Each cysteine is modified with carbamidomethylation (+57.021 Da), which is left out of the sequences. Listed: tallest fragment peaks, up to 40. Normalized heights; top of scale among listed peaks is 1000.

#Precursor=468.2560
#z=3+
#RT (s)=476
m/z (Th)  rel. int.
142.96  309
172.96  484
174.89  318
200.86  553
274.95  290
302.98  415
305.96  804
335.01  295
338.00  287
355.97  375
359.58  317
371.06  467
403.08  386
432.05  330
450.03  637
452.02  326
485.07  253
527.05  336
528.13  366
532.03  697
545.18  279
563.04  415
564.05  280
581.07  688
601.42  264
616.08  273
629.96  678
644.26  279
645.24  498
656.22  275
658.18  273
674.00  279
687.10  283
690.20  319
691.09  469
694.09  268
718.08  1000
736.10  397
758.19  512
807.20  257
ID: AESKAEAALEKQK
Confidence: 99%
Next best: -
Modified residues: none; Calculated mass: 1401.7464 Da; Precursor mass error: -0.1 ppm; Share of listed intensity explained: 28%; Bonds covered: 7 of 12; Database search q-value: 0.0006; Protein's organism: Mus musculus; Precursor neutral mass: 1401.746 Da; Stretches of unproven order: A1-E2, S3-E6, Q12-K13
Peak annotations: 172.96 -> a2, 200.86 -> b2, 274.95 -> y2, 335.01 -> b7-H2O++, 403.08 -> y3, 485.07 -> y9-H2O++, 532.03 -> y4, 616.08 -> b6, 645.24 -> y5, 687.10 -> b7, 758.19 -> b8

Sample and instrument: Source organism: Mus musculus. The protease here was trypsin. The mass spectrometer was LTQ Orbitrap Velos. Fragment masses are of low resolution, good to about 0.5 m/z.